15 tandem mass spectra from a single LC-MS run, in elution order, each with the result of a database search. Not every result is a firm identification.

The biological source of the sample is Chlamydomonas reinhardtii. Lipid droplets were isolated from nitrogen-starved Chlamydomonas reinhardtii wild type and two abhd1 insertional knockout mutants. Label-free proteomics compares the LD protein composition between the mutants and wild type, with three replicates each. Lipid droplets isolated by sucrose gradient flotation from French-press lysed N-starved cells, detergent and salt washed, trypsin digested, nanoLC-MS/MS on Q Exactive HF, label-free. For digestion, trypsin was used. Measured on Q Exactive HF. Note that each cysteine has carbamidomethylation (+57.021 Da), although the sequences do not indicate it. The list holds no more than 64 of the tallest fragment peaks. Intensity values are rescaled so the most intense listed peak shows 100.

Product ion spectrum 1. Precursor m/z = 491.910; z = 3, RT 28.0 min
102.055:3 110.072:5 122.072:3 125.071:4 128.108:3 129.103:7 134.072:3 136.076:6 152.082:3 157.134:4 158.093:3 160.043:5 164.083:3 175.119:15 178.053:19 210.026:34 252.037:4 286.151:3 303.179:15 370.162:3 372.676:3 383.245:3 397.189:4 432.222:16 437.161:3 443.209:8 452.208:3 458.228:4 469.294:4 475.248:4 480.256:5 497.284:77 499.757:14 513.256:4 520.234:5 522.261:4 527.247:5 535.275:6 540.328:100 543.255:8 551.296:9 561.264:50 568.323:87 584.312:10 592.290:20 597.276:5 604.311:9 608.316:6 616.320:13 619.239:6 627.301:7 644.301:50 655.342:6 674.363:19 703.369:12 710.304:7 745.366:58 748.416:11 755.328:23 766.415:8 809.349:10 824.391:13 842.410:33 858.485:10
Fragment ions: 175.119 [y1 +R] | 303.179 [y2 +Q] | 432.222 [y3 +E] | 561.264 [y4 +E] | 809.349 [y6 +TM[Oxidation]] | 383.245 [b3 +[Acetyl]-RLA] | 497.284 [b4 +N] | 568.323 [b5 +A] | 766.415 [b7 +PT] | 158.093 [y1-NH3] | 286.151 [y2-NH3] | 543.255 [y4-H2O] | 644.301 [y5-CH4SO] | 842.410 [y7-CH4SO] | 480.256 [b4-NH3] | 551.296 [b5-NH3] | 748.416 [b7-H2O] | 540.328 [a5] | 102.055 [E immonium]
First choice: [Acetyl]-RLANAPTM[Oxidation]EEQR (80%)
Precursor neutral mass: 1472.708 Da

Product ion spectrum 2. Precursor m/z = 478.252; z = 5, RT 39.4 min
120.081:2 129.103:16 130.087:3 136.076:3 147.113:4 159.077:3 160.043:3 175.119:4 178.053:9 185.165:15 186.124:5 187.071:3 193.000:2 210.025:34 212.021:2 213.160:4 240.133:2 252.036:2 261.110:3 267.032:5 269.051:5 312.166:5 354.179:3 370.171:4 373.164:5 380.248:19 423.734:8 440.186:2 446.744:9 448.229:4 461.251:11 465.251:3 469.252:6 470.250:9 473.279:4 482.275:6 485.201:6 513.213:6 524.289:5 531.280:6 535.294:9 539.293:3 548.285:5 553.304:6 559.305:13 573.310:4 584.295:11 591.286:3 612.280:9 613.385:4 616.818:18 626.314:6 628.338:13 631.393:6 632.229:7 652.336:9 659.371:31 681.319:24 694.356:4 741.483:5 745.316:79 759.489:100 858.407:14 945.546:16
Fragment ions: 147.113 [y1 +K] | 759.489 [y6] | 380.248 [y6^2] | 945.546 [y8 +GE] | 473.279 [y8^2] | 559.305 [y10^2 +GD] | 616.818 [y11^2 +N[Deamidated]] | 652.336 [y12^2 +A] | 159.077 [b2 +TG] | 129.103 [y1-H2O] | 130.087 [y1-NH3] | 240.133 [internal-PAA] | 354.179 [internal-PAAN] | 482.275 [internal-EPVR] | 613.385 [internal-PVRFL] | 120.081 [F immonium]
First choice: TGSGKPAANKATAN[Deamidated]GDGEPVRFLK (90%)
Monoisotopic mass: 2386.2241 Da
Share of listed intensity explained: 34%
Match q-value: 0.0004
Protein: Glycoside hydrolase (CHLRE_03g171050v5, A0A2K3DX29)
Precursor neutral mass: 2386.224 Da

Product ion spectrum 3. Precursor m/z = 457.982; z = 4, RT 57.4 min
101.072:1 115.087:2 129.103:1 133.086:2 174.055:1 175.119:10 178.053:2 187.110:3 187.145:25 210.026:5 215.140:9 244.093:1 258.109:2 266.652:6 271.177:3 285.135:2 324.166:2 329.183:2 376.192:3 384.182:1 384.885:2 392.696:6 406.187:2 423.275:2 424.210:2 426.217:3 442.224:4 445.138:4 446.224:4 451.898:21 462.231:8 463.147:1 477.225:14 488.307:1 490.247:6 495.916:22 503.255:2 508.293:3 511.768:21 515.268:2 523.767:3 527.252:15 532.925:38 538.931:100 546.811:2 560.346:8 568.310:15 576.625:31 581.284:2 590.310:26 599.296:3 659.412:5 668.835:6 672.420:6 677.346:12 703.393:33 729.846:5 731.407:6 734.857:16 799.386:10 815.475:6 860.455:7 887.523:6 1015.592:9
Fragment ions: 175.119 [y1 +R] | 376.192 [y3 +NS] | 266.652 [y4^2 +R] | 324.166 [y5^2 +D] | 392.696 [y6^2 +H] | 384.885 [y9^3 +LVR] | 495.916 [y11^3 +DW[Dioxidation]] | 538.931 [y12^3 +E] | 576.625 [y13^3 +L] | 215.140 [b2 +TL] | 515.268 [y4-NH3] | 384.182 [y6-NH3^2] | 462.231 [y7-NH3^2] | 511.768 [y8-NH3^2] | 568.310 [y9-NH3^2] | 677.346 [y10-NH3^2] | 734.857 [y11-NH3^2] | 799.386 [y12-NH3^2] | 187.145 [a2] | 445.138 [internal-EDW[Dioxidation]-H2O] | 463.147 [internal-EDW[Dioxidation]]
First choice: TLEDW[Dioxidation]LVRHDRNSR (80%)
Precursor neutral mass: 1827.899 Da

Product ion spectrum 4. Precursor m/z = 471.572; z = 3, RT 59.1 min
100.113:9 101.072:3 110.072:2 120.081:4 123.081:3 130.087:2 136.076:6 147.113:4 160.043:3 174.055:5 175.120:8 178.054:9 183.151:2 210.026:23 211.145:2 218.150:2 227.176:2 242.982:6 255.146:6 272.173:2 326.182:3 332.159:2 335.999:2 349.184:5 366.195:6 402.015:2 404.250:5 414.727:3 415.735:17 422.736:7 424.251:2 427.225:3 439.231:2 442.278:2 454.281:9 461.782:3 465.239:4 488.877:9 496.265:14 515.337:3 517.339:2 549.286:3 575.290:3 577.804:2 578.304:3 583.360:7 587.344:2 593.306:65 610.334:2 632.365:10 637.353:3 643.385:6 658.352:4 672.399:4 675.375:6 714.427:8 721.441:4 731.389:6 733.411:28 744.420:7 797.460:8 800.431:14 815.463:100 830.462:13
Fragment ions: 175.120 [y1 +R] | 731.389 [y6] | 366.195 [y6^2] | 422.736 [y7^2 +I] | 496.265 [y8^2 +F] | 577.804 [y9^2 +Y] | 101.072 [a1] | 465.239 [parent-H2O^3] | 120.081 [F immonium] | 136.076 [Y immonium] | 578.304 [y9^2 13C]
First choice: QEYFIEEAARR at M+1 (65%)
Precursor neutral mass: 1411.694 Da (M+1 peak)

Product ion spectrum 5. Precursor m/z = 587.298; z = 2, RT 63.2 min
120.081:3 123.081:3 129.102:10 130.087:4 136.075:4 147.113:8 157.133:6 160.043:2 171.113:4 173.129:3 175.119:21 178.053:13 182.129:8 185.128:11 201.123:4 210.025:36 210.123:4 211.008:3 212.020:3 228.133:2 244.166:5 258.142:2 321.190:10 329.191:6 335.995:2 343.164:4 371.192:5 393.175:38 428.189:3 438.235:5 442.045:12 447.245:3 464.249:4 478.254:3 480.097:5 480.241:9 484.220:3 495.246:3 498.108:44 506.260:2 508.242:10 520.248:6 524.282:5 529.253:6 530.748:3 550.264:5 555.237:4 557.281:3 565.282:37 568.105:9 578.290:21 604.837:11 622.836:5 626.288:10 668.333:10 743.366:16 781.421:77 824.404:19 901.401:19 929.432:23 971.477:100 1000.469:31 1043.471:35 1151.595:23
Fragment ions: 175.119 [y1 +R] | 524.282 [y4 +TTF] | 668.333 [y6 +GS] | 781.421 [y7 +I] | 495.246 [y9^2 +AD[Cation:Na]] | 530.748 [y10^2 +A] | 185.128 [b2 +LA] | 393.175 [b4 +AD[Cation:Na]] | 506.260 [b5 +I] | 901.401 [y8-NH3] | 1043.471 [y10-NH3] | 157.133 [a2] | 578.290 [parent-H2O^2] | 120.081 [F immonium]
First choice: LAADIGSTTFR with a sodium ion in place of a proton (+21.982 Da) (unlocalised) (90%)
Protein: Glycoside hydrolase (CHLRE_03g171050v5, A0A2K3DX29)
Precursor neutral mass: 1172.581 Da

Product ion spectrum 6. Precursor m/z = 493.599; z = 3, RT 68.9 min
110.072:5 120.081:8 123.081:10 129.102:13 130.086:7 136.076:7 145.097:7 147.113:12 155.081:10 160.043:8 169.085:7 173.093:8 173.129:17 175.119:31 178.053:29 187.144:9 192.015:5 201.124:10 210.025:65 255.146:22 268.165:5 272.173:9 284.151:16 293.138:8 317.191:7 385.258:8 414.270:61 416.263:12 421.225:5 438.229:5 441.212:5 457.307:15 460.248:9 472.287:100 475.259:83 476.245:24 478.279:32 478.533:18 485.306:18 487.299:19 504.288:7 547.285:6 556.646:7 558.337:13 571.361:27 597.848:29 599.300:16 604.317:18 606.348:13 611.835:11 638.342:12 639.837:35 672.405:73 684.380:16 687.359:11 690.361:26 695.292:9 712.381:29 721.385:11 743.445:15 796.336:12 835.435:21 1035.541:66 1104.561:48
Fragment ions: 147.113 [y1 +K] | 414.270 [y4 +PGI] | 485.306 [y5 +A] | 721.385 [y7 +D[Cation:Na]V] | 835.435 [y8 +N] | 1035.541 [y10 +SI] | 604.317 [y12^2 +TA] | 639.837 [y13^2 +A] | 690.361 [y14^2 +T] | 201.124 [b2 +VT] | 129.102 [y1-H2O] | 130.086 [y1-NH3] | 173.129 [a2] | 268.165 [internal-VAP]
First choice: VTATASINDVAPGIK with a sodium ion in place of a proton (+21.982 Da); the site is not settled (90%)
Protein: Uncharacterized protein (CHLRE_05g241950v5, A8I528)
Precursor neutral mass: 1477.775 Da

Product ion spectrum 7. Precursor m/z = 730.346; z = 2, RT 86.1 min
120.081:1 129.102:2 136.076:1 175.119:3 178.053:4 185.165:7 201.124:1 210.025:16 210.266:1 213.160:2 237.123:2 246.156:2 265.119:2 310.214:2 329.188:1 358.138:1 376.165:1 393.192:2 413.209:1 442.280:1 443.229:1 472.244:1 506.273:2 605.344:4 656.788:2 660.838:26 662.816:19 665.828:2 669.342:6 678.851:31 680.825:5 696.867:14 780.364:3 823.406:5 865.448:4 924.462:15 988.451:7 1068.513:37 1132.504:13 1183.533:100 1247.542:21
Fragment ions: 175.119 [y1 +R] | 246.156 [y2 +A] | 393.192 [y3 +M[Oxidation]] | 506.273 [y4 +L] | 669.342 [y5 +Y] | 988.451 [y7 +TW[Dioxidation]] | 1132.504 [y9 +GS] | 1247.542 [y10 +D] | 680.825 [y11^2 +L] | 213.160 [b2 +VL] | 472.244 [b5 +DGS] | 376.165 [y3-NH3] | 442.280 [y4-CH4SO] | 605.344 [y5-CH4SO] | 823.406 [y6-CH4SO] | 924.462 [y7-CH4SO] | 1068.513 [y9-CH4SO] | 1183.533 [y10-CH4SO] | 185.165 [a2] | 136.076 [Y immonium]
First choice: VLDGSTW[Dioxidation]YLM[Oxidation]AR (85%)
Monoisotopic mass: 1458.6813 Da
Share of listed intensity explained: 63%
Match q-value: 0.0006
Protein: PNPLA domain-containing protein (CHLRE_04g214700v5, A0A2K3DTR7)
Precursor neutral mass: 1458.677 Da

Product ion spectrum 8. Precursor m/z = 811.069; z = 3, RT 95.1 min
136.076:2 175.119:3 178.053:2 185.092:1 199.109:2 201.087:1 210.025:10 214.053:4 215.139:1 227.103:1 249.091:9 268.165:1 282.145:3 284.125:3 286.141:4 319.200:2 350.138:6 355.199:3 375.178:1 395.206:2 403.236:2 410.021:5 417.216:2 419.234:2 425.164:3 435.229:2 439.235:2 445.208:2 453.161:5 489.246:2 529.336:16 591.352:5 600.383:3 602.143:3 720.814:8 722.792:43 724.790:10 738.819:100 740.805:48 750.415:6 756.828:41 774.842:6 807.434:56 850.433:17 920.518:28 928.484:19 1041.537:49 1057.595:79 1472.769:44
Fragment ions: 175.119 [y1 +R] | 750.415 [y6] | 807.434 [y7 +G] | 920.518 [y8 +L] | 1057.595 [y9 +H] | 1472.769 [y13] | 850.433 [y16^2 +GGI] | 928.484 [y18^2 +GV] | 1041.537 [y20^2 +PE] | 249.091 [b2 +TM[Oxidation]] | 350.138 [b3 +T] | 185.092 [b2-CH4SO] | 286.141 [b3-CH4SO] | 199.109 [internal-TP] | 215.139 [internal-TL] | 227.103 [internal-PE] | 268.165 [internal-LGP] | 284.125 [internal-PEG] | 136.076 [Y immonium]
First choice: TM[Oxidation]TPEGVGGIAQTN[Deamidated]HLGPYTLTR (70%); alternatively TM[Oxidation]TPEGVGGIAQ[Deamidated]TNHLGPYTLTR (15%)
Positional isomers that this scan does not fully resolve.
Protein: Uncharacterized protein (CHLRE_16g685400v5, A8ISA5)
Precursor neutral mass: 2430.185 Da

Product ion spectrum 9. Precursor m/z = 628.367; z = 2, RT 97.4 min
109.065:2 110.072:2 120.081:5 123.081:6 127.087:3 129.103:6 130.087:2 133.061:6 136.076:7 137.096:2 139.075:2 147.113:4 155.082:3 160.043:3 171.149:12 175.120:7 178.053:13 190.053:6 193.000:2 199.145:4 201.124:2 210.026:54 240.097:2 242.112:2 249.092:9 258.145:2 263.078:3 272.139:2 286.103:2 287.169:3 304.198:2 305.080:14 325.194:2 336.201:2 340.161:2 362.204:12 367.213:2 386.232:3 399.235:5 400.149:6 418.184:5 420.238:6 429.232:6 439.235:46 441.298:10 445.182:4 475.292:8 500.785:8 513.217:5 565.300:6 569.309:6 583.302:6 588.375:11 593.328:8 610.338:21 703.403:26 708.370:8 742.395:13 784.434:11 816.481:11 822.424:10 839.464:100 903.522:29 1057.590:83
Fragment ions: 147.113 [y1 +K] | 362.204 [y3 +SQ] | 475.292 [y4 +L] | 588.375 [y5 +L] | 703.403 [y6 +D] | 816.481 [y7 +L] | 903.522 [y8 +S] | 500.785 [y9^2 +P] | 1057.590 [y10 +G] | 199.145 [b2 +VV] | 129.103 [y1-H2O] | 130.087 [y1-NH3] | 258.145 [y2-NH3] | 171.149 [a2]
First choice: VVGPSLDLLSQK (99%)
Monoisotopic mass: 1254.7184 Da
Share of listed intensity explained: 33%
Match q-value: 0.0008
Protein: Uncharacterized protein (CHLRE_16g685400v5, A8ISA5)
Precursor neutral mass: 1254.719 Da

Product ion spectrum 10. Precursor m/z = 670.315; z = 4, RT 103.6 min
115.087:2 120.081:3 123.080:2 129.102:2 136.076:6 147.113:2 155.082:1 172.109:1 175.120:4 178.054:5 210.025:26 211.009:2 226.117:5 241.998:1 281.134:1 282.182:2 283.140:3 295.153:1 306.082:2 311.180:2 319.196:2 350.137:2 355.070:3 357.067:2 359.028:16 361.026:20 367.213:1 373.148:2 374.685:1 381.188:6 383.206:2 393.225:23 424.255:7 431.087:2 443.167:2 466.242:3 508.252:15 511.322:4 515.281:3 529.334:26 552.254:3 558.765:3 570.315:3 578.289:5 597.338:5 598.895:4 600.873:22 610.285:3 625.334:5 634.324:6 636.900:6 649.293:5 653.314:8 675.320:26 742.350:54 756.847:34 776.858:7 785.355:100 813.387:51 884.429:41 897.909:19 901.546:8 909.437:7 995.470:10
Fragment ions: 175.120 [y1 +R] | 393.225 [y3 +AF] | 508.252 [y4 +D] | 742.350 [y6 +AY] | 813.387 [y7 +A] | 884.429 [y8 +A] | 675.320 [b12^2] | 756.847 [b13^2 +Y] | 785.355 [b14^2 +G] | 897.909 [b16^2 +PQ] | 653.314 [y5-H2O] | 995.470 [y9-NH3] | 155.082 [internal-GP] | 226.117 [internal-PQ] | 283.140 [internal-GPQ] | 350.137 [internal-AYD] | 120.081 [F immonium] | 136.076 [Y immonium]
First choice: KGDDHAARLESFYGPQAAAYDAFR with a sodium ion in place of a proton (+21.982 Da) (unlocalised) (40%)
Precursor neutral mass: 2677.231 Da

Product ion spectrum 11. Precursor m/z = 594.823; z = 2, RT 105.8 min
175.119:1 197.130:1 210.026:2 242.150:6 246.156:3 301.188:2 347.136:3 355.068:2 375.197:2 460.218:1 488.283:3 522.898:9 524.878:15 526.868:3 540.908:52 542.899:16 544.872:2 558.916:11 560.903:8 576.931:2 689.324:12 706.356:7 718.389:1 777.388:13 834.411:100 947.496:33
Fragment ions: 175.119 [y1 +R] | 246.156 [y2 +A] | 375.197 [y3 +E] | 488.283 [y4 +I] | 706.356 [y5 +W[Dioxidation]] | 777.388 [y6 +A] | 834.411 [y7 +G] | 947.496 [y8 +L] | 242.150 [b3 +AGL] | 689.324 [y5-NH3] | 347.136 [internal-GAW[Dioxidation]] | 460.218 [internal-LGAW[Dioxidation]]
First choice: AGLLGAW[Dioxidation]IEAR (90%)
Monoisotopic mass: 1187.6299 Da
Share of listed intensity explained: 59%
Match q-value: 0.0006
Protein: SAM domain-containing protein (CHLRE_10g419950v5, A0A2K3D937)
Precursor neutral mass: 1187.631 Da

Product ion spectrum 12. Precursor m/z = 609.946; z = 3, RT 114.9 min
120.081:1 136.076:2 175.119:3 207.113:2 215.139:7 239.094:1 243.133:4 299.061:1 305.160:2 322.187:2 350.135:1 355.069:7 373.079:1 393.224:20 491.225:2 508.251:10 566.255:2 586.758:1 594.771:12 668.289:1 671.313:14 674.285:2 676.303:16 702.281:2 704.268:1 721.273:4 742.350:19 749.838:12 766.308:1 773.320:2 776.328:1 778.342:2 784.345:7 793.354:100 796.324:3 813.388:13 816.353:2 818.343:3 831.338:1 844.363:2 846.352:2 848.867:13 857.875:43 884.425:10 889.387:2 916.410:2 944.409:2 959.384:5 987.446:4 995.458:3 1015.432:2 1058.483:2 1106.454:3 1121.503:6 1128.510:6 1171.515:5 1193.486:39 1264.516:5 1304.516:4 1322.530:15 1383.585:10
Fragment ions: -
First choice: none found
Precursor neutral mass: 1826.816 Da

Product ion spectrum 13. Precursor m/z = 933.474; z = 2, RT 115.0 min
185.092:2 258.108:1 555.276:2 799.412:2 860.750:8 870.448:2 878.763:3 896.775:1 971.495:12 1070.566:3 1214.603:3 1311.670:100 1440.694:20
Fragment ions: 799.412 [y6] | 870.448 [y7 +A] | 971.495 [y8 +T] | 1070.566 [y9 +V] | 1214.603 [y11 +GS] | 1311.670 [y12 +P] | 185.092 [b2 +[Acetyl]-AA] | 555.276 [b5 +LQE] | 258.108 [internal-QE]
First choice: [Acetyl]-AALQEPGSVTAALNYYR (80%)
Precursor neutral mass: 1864.933 Da

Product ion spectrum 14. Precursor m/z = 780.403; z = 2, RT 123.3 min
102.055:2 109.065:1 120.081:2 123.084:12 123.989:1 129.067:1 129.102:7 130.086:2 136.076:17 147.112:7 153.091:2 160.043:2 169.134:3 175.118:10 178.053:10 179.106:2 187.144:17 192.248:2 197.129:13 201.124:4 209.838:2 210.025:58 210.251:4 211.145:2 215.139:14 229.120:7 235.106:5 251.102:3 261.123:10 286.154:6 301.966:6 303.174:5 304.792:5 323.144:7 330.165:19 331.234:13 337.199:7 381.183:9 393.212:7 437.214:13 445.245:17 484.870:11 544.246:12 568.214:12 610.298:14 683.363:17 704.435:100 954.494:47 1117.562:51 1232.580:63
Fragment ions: 147.112 [y1 +K] | 331.234 [y3 +AL] | 704.435 [y6 +PYL] | 954.494 [y8 +SM[Dioxidation]] | 1117.562 [y9 +Y] | 1232.580 [y10 +D] | 215.139 [b2 +LT] | 129.102 [y1-H2O] | 130.086 [y1-NH3] | 197.129 [b2-H2O] | 187.144 [a2] | 201.124 [internal-LD-CO] | 229.120 [internal-LD] | 251.102 [internal-YS] | 261.123 [internal-PY] | 330.165 [internal-TLD] | 445.245 [internal-PYLA] | 136.076 [Y immonium]
First choice: LTLDYSM[Dioxidation]PYLALK (90%)
Monoisotopic mass: 1558.7953 Da
Share of listed intensity explained: 62%
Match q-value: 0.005
Protein: Uncharacterized protein (CHLRE_05g241950v5, A8I528)
Precursor neutral mass: 1558.791 Da

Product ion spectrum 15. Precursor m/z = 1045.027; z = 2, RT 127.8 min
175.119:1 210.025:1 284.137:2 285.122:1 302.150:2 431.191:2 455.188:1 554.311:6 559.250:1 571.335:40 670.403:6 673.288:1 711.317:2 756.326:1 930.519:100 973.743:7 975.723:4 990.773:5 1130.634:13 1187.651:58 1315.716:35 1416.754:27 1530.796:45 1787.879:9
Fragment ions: 175.119 [y1 +R] | 571.335 [y4 +PWL] | 670.403 [y5 +V] | 930.519 [y7 +PY] | 1130.634 [y9 +SI] | 1187.651 [y10 +G] | 1315.716 [y11 +Q] | 1416.754 [y12 +T] | 1530.796 [y13 +N] | 1787.879 [y15 +EQ] | 302.150 [b2 +VW[Oxidation]] | 431.191 [b3 +E] | 559.250 [b4 +Q] | 673.288 [b5 +N] | 554.311 [y4-NH3] | 284.137 [b2-H2O] | 756.326 [b6-H2O]
First choice: VW[Oxidation]EQNTQGSIPYVPWLR (75%)
Precursor neutral mass: 2088.039 Da